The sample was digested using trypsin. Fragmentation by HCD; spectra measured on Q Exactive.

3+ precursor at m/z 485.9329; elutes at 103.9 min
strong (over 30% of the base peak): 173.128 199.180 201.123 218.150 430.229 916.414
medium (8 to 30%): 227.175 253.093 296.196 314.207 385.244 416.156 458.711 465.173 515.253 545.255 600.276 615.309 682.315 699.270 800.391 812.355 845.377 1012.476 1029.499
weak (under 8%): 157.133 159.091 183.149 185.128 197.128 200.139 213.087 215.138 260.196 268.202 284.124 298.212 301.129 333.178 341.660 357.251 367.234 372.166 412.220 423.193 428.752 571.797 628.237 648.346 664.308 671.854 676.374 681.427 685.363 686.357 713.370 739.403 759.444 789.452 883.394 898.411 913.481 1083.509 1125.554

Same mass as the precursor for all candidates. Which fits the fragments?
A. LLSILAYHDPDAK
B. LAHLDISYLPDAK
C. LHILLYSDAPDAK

A, peptide LLSILAYHDPDAK. The counts of b and y ions that match are 17 for A, 6 for B and 4 for C.

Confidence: 0.99
Peak labels: 218.15 y2; 333.18 y3; 430.23 y4; 545.26 y5; 682.32 y6; 341.66 y6²⁺; 845.38 y7; 423.19 y7²⁺; 916.41 y8; 458.71 y8²⁺; 1029.50 y9; 515.25 y9²⁺; 571.80 y10²⁺; 615.31 y11²⁺; 671.85 y12²⁺; 227.18 b2; 314.21 b3; 200.14 y2-H2O; 201.12 y2-NH3; 412.22 y4-H2O; 664.31 y6-H2O; 898.41 y8-H2O; 1012.48 y9-NH3; 1125.55 y10-NH3; 296.20 b3-H2O; 199.18 a2; 157.13 int. LA-CO; 185.13 int. LA; 213.09 int. DP; 253.09 int. HD; 284.12 int. PDA; 298.21 int. ILA; 301.13 int. YH; 372.17 int. AYH; 385.24 int. SILA; 416.16 int. YHD; 465.17 int. HDPD